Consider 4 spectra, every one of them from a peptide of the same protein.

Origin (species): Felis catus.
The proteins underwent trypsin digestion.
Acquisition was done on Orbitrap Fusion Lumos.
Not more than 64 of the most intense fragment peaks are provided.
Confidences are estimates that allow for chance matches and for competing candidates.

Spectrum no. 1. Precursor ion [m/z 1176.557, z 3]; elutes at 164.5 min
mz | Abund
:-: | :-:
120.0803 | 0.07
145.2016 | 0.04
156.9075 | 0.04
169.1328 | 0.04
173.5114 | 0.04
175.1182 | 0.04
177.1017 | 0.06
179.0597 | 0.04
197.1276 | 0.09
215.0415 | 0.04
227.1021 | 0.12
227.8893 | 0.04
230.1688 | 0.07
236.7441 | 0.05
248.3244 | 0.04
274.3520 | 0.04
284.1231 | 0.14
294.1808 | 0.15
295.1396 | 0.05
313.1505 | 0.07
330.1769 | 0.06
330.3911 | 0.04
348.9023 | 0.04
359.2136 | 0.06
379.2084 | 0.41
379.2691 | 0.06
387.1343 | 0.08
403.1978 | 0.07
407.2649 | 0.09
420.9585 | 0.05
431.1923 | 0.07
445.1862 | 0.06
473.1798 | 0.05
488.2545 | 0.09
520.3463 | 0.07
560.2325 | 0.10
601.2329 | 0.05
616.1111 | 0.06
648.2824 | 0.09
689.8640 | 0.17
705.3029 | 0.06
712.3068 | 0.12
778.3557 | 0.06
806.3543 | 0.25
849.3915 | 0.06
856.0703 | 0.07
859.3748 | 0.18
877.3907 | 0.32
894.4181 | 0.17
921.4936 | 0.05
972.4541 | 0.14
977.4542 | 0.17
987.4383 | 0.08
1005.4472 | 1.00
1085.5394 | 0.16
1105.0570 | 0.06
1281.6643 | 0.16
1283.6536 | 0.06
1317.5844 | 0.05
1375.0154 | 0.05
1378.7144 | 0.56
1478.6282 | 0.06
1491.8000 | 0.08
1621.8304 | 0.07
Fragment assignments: imm(F) 120.0803 | int PV-28 169.1328 | y1 175.1182 | int PV 197.1276 | int PE 227.1021 | tag ion 230.1688 | int PEG 284.1231 | int PPV 294.1808 | int QPS-18 295.1396 | int QPS 313.1505 | b1 359.2136 | y3 379.2084 | int C[Carbamidomethyl]PE 387.1343 | int LPPV 407.2649 | int PEGF 431.1923 | int PSQC[Carbamidomethyl] 473.1798 | b2 488.2545 | int PPVIL 520.3463 | int PEGFE 560.2325 | b3 648.2824 | y12^2+ 689.8640 | b4 705.3029 | y6 712.3068 | a5 778.3557 | b5 806.3543 | a6 849.3915 | y7 859.3748 | b6 877.3907 | y8 972.4541 | a7 977.4542 | b7-18 987.4383 | b7 1005.4472 | y9 1085.5394 | y11 1281.6643 | b10 1317.5844 | y12 1378.7144 | y13 1491.8000
Peptide: [TMT6plex]-EEC[Carbamidomethyl]GTAQPSQC[Carbamidomethyl]PEGFELPPVILFSMDGFR
Probability: 99%

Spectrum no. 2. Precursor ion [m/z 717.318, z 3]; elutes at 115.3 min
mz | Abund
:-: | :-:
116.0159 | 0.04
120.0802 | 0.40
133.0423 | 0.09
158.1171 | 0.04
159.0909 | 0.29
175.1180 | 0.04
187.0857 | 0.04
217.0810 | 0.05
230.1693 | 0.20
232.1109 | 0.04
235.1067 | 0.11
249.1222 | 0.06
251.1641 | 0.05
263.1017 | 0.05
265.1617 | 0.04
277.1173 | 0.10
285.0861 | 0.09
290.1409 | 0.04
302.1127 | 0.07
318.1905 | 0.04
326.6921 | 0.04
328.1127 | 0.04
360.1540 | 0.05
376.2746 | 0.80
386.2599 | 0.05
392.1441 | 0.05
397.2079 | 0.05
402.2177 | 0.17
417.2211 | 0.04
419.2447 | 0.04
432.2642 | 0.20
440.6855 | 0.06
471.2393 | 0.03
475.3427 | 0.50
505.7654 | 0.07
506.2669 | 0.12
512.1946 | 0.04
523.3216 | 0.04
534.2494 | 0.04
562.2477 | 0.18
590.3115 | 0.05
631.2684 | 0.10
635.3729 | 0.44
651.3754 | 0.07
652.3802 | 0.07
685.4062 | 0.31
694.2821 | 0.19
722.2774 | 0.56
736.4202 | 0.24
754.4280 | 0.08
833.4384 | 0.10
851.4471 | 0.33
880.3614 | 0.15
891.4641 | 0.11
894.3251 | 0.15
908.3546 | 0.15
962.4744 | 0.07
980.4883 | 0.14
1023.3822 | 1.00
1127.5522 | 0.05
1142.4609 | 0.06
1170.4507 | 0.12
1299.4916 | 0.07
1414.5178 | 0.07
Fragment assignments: imm(F) 120.0802 | imm(C(cam)) 133.0423 | imm(W) 159.0909 | int DT 217.0810 | tag ion 230.1693 | int DF-28 235.1067 | int FE-28 249.1222 | int DF 263.1017 | int FE 277.1173 | int WD 302.1127 | y3^2+ 318.1905 | y1 376.2746 | int DFE 392.1441 | b2 402.2177 | y5-18^2+ 417.2211 | y2 475.3427 | a3 534.2494 | b3 562.2477 | y3 635.3729 | a4 694.2821 | b4 722.2774 | y4 736.4202 | y5-18 833.4384 | y5 851.4471 | a5 880.3614 | b5 908.3546 | y6-18 962.4744 | y6 980.4883 | b6 1023.3822 | y7 1127.5522 | a7 1142.4609 | b7 1170.4507 | b8 1299.4916 | b9 1414.5178
Peptide: [TMT6plex]-GDC[Carbamidomethyl]C[Carbamidomethyl]WDFEDTC[Carbamidomethyl]VK[TMT6plex]
Probability: 99%

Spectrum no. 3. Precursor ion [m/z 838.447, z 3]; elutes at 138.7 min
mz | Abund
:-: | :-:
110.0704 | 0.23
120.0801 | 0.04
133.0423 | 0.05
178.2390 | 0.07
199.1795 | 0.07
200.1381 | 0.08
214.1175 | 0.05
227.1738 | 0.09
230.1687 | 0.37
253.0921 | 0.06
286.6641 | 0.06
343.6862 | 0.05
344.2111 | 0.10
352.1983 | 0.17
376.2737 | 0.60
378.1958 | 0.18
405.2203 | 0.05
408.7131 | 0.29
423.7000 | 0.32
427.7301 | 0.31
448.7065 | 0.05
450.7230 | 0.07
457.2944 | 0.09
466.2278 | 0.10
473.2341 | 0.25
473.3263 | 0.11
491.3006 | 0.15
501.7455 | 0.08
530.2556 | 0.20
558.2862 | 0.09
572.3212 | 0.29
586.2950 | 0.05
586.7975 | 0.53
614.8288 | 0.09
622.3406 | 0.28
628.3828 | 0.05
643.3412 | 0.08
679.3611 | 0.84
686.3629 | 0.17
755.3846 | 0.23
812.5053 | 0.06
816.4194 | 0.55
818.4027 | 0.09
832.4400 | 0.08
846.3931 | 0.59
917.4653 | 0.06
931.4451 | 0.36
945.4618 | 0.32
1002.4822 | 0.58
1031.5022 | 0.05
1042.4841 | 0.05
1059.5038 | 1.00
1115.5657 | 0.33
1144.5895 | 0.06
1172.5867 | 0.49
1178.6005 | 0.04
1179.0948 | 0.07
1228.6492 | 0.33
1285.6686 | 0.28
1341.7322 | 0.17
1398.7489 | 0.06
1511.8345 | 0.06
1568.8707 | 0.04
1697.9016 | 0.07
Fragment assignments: imm(H) 110.0704 | imm(C(cam)) 133.0423 | int II-28 199.1795 | int VN 214.1175 | int II 227.1738 | tag ion 230.1687 | int DH 253.0921 | b1 344.2111 | y1 376.2737 | y5^2+ 408.7131 | b2 457.2944 | y6^2+ 466.2278 | y2 491.3006 | y7^2+ 501.7455 | y8^2+ 558.2862 | b3 572.3212 | y9^2+ 614.8288 | y3 622.3406 | y4 679.3611 | b4 686.3629 | y5 816.4194 | a5 818.4027 | precursor-18^3+ 832.4400 | b5 846.3931 | a6 917.4653 | y6 931.4451 | b6 945.4618 | y7 1002.4822 | a7 1031.5022 | b7-17 1042.4841 | b7 1059.5038 | y8 1115.5657 | a8 1144.5895 | b8 1172.5867 | y9 1228.6492 | b9 1285.6686 | y10 1341.7322 | b10 1398.7489 | b11 1511.8345 | y12 1568.8707 | b13 1697.9016
Peptide: [TMT6plex]-NLDNC[Carbamidomethyl]VNIILLADHGMDK[TMT6plex]
Probability: 99%

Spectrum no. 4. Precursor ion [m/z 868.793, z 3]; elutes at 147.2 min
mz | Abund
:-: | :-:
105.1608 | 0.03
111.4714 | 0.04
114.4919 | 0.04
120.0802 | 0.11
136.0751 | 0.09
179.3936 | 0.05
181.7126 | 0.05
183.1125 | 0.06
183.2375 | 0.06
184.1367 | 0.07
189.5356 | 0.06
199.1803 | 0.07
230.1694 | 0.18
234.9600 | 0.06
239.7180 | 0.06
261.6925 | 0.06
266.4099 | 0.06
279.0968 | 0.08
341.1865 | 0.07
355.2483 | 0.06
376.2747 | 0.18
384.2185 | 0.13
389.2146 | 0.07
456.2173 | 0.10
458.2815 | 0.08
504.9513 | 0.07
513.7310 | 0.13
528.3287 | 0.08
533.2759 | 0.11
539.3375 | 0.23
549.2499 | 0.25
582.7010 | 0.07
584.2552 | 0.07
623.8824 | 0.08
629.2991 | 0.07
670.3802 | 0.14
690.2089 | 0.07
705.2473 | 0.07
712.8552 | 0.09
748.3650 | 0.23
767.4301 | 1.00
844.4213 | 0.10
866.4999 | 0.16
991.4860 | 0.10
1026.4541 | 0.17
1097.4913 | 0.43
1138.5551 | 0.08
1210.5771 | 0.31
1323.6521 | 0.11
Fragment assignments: imm(Y) 136.0751 | tag ion 230.1694 | int YD 279.0968 | y1 376.2747 | y4^2+ 384.2185 | b3 533.2759 | y2 539.3375 | y3 670.3802 | b5 748.3650 | y4 767.4301 | y5 866.4999 | b7 1026.4541 | b8 1097.4913 | b9 1210.5771 | b10 1323.6521
Peptide: [TMT6plex]-TSDSQYDALITSNLVPMYK[TMT6plex]
Probability: 99%

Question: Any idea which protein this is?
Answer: Ectonucleotide pyrophosphatase/phosphodiesterase family member 3 (ENPP3, A0ABI7XG65).

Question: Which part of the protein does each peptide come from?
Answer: GDCCWDFEDTCVK (79-91), EECGTAQPSQCPEGFELPPVILFSMDGFR (142-170), NLDNCVNIILLADHGMDK (360-377), TSDSQYDALITSNLVPMYK (700-718).

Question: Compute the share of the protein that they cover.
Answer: 79 of 874 residues, which is 9%.